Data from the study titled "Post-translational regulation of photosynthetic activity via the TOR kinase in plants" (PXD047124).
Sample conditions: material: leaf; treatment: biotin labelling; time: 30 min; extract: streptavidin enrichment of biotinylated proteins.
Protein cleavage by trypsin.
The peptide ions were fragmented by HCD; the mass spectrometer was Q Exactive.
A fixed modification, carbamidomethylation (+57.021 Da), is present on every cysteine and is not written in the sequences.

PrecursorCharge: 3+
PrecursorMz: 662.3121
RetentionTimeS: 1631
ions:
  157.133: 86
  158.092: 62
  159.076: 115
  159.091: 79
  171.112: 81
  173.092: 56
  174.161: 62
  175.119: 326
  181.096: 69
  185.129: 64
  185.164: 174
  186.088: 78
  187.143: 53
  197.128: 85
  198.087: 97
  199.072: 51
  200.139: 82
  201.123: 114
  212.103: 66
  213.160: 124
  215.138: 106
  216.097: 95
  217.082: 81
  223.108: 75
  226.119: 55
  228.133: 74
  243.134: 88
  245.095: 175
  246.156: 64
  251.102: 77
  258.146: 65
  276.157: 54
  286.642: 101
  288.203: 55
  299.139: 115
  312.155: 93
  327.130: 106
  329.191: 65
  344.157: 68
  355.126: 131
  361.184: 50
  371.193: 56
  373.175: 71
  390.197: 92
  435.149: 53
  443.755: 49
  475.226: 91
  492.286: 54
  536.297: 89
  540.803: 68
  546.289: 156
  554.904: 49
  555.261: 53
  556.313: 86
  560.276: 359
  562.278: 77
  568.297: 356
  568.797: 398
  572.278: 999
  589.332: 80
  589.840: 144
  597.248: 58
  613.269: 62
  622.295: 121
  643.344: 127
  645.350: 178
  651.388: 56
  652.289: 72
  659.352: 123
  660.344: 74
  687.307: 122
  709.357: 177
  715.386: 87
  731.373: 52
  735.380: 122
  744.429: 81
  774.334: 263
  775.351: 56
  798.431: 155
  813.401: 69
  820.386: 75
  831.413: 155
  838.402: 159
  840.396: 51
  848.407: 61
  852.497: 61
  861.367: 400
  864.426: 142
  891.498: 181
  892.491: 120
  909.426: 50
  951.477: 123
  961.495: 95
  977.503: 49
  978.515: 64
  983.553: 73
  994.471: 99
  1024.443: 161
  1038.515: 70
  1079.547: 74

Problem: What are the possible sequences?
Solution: VLSQQIEYYSSDPNADR [almost certain]

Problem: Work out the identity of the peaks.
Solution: 175.12 -> y_1; 361.18 -> y_3; 181.10 -> y_3++; 475.23 -> y_4; 572.28 -> y_5; 286.64 -> y_5++; 687.31 -> y_6; 344.16 -> y_6++; 774.33 -> y_7; 861.37 -> y_8; 1024.44 -> y_9; 213.16 -> b_2; 556.31 -> b_5; 798.43 -> b_7; 961.50 -> b_8; 158.09 -> y_1-NH3; 555.26 -> y_5-NH3; 651.39 -> b_6-H2O; 185.16 -> a_2; 327.13 -> int DPN; 371.19 -> int QIE